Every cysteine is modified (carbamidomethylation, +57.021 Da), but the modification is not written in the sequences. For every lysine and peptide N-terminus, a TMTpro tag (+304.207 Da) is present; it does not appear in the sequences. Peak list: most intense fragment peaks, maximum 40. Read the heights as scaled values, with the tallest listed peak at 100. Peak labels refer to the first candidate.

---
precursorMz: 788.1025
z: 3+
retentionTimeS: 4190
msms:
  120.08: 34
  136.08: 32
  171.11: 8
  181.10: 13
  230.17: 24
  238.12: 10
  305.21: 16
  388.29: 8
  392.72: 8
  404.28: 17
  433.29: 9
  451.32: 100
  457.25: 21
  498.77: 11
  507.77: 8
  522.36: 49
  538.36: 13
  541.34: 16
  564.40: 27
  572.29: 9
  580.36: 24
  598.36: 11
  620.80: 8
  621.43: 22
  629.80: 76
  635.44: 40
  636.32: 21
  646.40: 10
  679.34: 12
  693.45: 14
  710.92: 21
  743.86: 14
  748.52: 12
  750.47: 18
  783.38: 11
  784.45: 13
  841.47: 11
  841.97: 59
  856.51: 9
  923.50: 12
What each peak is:
451.32: y1
564.40: y2
635.44: y3
748.52: y4
404.28: b1
541.34: b2
598.36: b3
392.72: b4++
457.25: b5++
507.77: b6++
572.29: b7++
629.80: b8++
679.34: b9++
743.86: b10++
498.77: b6-H2O++
620.80: b8-H2O++
305.21: whole tag
Proposed peptide: VHGWETEDVEQIAIK
Estimated confidence: 0.99
Mods: only the fixed ones
Precursor mass error: +1.3 ppm
Matched intensity: 48%

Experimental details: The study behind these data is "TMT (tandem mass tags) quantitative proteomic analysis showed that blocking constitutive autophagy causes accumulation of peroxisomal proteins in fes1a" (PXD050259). The sample was taken from Arabidopsis thaliana. The sample: material: seedlings; medium: MS solid medium. Enzyme: trypsin. Fragmentation was carried out by HCD, with Q Exactive HF as the instrument.